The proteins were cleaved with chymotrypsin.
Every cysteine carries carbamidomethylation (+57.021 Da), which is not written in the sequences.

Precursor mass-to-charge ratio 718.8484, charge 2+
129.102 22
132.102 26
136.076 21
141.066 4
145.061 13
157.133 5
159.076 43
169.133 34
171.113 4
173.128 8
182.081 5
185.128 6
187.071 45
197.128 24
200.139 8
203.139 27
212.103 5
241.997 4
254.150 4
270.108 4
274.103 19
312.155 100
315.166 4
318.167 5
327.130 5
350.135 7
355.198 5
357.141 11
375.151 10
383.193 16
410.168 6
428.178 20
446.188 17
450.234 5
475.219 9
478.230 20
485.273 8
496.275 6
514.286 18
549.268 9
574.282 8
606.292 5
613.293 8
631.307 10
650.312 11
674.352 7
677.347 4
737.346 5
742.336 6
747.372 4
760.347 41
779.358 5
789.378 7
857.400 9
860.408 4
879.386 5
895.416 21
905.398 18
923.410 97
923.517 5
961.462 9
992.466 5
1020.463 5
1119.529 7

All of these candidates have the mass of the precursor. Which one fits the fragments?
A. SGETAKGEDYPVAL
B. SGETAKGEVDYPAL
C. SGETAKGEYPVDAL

C, that is, SGETAKGEYPVDAL. Matched b and y fragment ions: 10 for A, 10 for B and 15 for C.

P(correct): 99%
Peak annotations:
132.102,y(1)
136.076,Imm-Y
145.061,b(2)
159.076,internal-GE-28
169.133,internal-PV-28
185.128,y(2)-18
187.071,internal-GE
197.128,internal-PV
200.139,internal-AK
203.139,y(2)
274.103,b(3)
312.155,internal-PVD
315.166,internal-KGE
318.167,y(3)
350.135,internal-GEY
357.141,b(4)-18
375.151,b(4)
383.193,internal-PVDA
428.178,b(5)-18
446.188,b(5)
475.219,internal-YPVD
478.230,internal-KGEY
496.275,y(5)-18
514.286,y(5)
574.282,b(6)
613.293,b(7)-18
631.307,b(7)
677.347,y(6)
742.336,b(8)-18
760.347,b(8)
895.416,a(9)
905.398,b(9)-18
923.410,b(9)
992.466,a(10)
1020.463,b(10)
1119.529,b(11)